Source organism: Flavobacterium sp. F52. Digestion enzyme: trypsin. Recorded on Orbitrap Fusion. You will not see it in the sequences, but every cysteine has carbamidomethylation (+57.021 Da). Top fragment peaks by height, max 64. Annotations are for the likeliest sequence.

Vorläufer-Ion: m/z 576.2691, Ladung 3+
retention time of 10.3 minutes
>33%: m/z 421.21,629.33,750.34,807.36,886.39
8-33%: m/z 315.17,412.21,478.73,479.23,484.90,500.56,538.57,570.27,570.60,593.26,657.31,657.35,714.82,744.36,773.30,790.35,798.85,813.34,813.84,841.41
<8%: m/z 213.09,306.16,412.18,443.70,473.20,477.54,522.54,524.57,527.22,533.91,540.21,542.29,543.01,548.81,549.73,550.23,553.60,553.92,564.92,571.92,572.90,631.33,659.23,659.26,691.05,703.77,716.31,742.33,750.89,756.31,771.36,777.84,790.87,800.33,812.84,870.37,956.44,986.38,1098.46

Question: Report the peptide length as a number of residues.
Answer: 15 residues in total.

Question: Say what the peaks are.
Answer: y5-18^2+ (306.16); y5^2+ (315.17); y7-18^2+ (412.21); y7^2+ (421.21); b8^2+ (443.70); DKND internal (473.20); y8^2+ (478.73); y13^3+ (500.56); y14^3+ (538.57); b5 (542.29); b10^2+ (549.73); precursor-18^3+ (570.27); precursor-17^3+ (570.60); y10^2+ (593.26); y5 (629.33); y11^2+ (657.31); y12^2+ (714.82); y6 (744.36); y13^2+ (750.34); b7 (771.36); y14-17^2+ (798.85); y14^2+ (807.36); y7 (841.41); b8 (886.39); y8 (956.44); b10 (1098.46)

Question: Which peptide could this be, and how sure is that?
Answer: INADKNDDPDPNRDK, very strong